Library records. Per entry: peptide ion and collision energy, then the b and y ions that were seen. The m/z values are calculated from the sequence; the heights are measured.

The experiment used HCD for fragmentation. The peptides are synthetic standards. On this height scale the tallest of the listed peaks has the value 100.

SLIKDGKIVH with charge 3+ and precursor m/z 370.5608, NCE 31
mz[156.077] = 100 = y1
mz[201.123] = 26 = b2
mz[248.666] = 6 = y4^2
mz[255.145] = 35 = y2
mz[277.176] = 53 = y5^2
mz[334.690] = 4 = y6^2
mz[368.229] = 29 = y3
mz[398.737] = 61 = y7^2
mz[455.279] = 47 = y8^2
mz[496.324] = 2 = y4
mz[511.821] = 4 = y9^2
mz[553.346] = 14 = y5
mz[557.329] = 15 = b5
mz[668.373] = 56 = y6
mz[796.468] = 19 = y7

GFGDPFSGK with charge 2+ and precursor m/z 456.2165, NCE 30
mz[147.113] = 8 = y1
mz[204.134] = 7 = y2
mz[205.097] = 26 = b2
mz[262.119] = 10 = b3
mz[268.147] = 4 = y5^2
mz[291.166] = 24 = y3
mz[377.146] = 4 = b4
mz[427.706] = 4 = y8^2
mz[438.235] = 7 = y4
mz[535.287] = 100 = y5
mz[650.314] = 9 = y6
mz[707.336] = 89 = y7

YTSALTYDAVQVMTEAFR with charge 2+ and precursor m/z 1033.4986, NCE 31
mz[175.119] = 18 = y1
mz[265.118] = 24 = b2
mz[322.187] = 8 = y2
mz[352.150] = 5 = b3
mz[393.224] = 18 = y3
mz[423.187] = 18 = b4
mz[522.267] = 16 = y4
mz[536.271] = 7 = b5
mz[623.315] = 18 = y5
mz[754.355] = 34 = y6
mz[853.424] = 33 = y7
mz[981.482] = 66 = y8
mz[1080.551] = 42 = y9
mz[1151.588] = 54 = y10
mz[1266.615] = 75 = y11
mz[1429.678] = 77 = y12
mz[1530.726] = 100 = y13
mz[1643.810] = 28 = y14

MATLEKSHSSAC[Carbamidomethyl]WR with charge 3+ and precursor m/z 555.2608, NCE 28
mz[175.119] = 3 = y1
mz[203.085] = 25 = b2
mz[304.133] = 9 = b3
mz[449.726] = 4 = b8^2
mz[452.198] = 3 = y7^2
mz[493.242] = 4 = b9^2
mz[495.714] = 4 = y8^2
mz[521.229] = 4 = y3
mz[546.259] = 1 = b5
mz[559.762] = 13 = y9^2
mz[592.266] = 5 = y4
mz[624.283] = 28 = y10^2
mz[679.298] = 12 = y5
mz[680.825] = 33 = y11^2
mz[731.349] = 100 = y12^2
mz[766.330] = 17 = y6
mz[766.867] = 61 = y13^2
mz[903.389] = 4 = y7
mz[990.421] = 7 = y8

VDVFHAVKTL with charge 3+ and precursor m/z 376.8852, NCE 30
mz[132.102] = 44 = y1
mz[215.103] = 79 = b2
mz[233.150] = 91 = y2
mz[314.171] = 3 = b3
mz[334.708] = 100 = y6^2
mz[361.245] = 42 = y3
mz[408.242] = 61 = y7^2
mz[457.777] = 17 = y8^2
mz[460.313] = 21 = y4
mz[515.290] = 45 = y9^2
mz[531.350] = 48 = y5
mz[668.409] = 46 = y6
mz[669.336] = 65 = b6
mz[815.477] = 17 = y7

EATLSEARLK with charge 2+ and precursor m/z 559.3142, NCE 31
mz[147.113] = 26 = y1
mz[201.087] = 17 = b2
mz[260.197] = 7 = y2
mz[302.135] = 21 = b3
mz[352.208] = 7 = y6^2
mz[408.751] = 11 = y7^2
mz[415.219] = 2 = b4
mz[416.298] = 4 = y3
mz[459.274] = 36 = y8^2
mz[486.261] = 3 = b9^2
mz[487.335] = 20 = y4
mz[494.793] = 12 = y9^2
mz[616.378] = 28 = y5
mz[703.410] = 100 = y6
mz[816.494] = 31 = y7
mz[858.432] = 3 = b8
mz[917.541] = 24 = y8
mz[971.516] = 7 = b9

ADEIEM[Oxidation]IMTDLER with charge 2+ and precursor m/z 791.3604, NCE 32
mz[175.119] = 21 = y1
mz[187.071] = 49 = b2
mz[304.162] = 9 = y2
mz[316.114] = 87 = b3
mz[417.246] = 28 = y3
mz[429.198] = 11 = b4
mz[532.273] = 18 = y4
mz[558.241] = 10 = b5
mz[633.320] = 48 = y5
mz[705.276] = 11 = b6
mz[764.361] = 100 = y6
mz[818.360] = 4 = b7
mz[877.445] = 58 = y7
mz[1024.480] = 41 = y8
mz[1153.523] = 53 = y9
mz[1266.607] = 9 = y10